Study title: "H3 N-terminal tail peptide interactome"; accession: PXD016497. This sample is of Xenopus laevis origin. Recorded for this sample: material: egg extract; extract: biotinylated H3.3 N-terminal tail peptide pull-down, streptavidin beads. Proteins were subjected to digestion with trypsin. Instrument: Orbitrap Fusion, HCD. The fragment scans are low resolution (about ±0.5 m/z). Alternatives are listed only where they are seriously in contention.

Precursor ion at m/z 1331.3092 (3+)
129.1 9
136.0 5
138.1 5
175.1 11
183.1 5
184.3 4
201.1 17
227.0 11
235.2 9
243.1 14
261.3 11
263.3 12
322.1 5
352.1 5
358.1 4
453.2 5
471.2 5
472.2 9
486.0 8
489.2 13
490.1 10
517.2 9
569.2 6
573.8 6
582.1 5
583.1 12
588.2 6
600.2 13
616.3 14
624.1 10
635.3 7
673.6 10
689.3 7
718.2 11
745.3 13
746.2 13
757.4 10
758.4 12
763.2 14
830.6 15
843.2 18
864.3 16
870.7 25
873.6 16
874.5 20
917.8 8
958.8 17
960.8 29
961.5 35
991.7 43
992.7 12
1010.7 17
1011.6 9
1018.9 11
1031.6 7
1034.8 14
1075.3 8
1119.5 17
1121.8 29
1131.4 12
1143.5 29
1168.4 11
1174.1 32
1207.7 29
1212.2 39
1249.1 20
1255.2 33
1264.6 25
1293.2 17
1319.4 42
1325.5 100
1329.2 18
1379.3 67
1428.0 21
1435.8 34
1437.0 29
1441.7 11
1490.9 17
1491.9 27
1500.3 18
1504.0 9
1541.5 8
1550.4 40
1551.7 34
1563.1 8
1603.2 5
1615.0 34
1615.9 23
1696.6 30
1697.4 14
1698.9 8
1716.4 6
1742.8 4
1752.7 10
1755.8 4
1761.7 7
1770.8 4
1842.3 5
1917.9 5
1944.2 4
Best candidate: DIENQYETQITQIEHEVSSSGQEVQSSAKEVTQLR via the M+1 peak (high, 85%)
Chemical formula: C166H268N48O66 | Calculated monoisotopic mass: 3989.9090 Da | Bond coverage: 22 of 34 | Source protein: Keratin, type I cytoskeletal 9 (KRT9, P35527) | Location: 340-374 | Observed mass: 3990.906 Da (M+1 peak) | Residues the ladder does not order: D1-I2, T8-Q9, T11-Q12, I13-E14, G21-E23, Q25-S26, S27-A28, K29-E30, T32-L34
Peak assignments: immonium Y 136.0, y1 175.1, a2 201.1, b3 358.1, b4 472.2, y4 517.2, b5-H2O 582.1, b5 600.2, y5 616.3, y11(2+) 624.1, y12(2+) 673.6, y6 or b6-H2O 745.3, b6 or y21(3+) 763.2, y15(2+) 830.6, a7 864.3, y7 873.6, y17(2+) 917.8, y18(2+) 961.5, y19(2+) 1010.7, y9 1031.6, y20(2+) 1075.3, y30(3+) 1131.4, y21(2+) 1143.5, y31(3+) 1174.1, y32(3+) 1212.2, y33(3+) 1255.2, y23(2+) 1264.6, y25(2+) 1379.3, y26(2+) 1435.8, y27-H2O(2+) 1490.9, y28(2+) 1550.4, y29(2+) 1615.0, y30(2+) 1696.6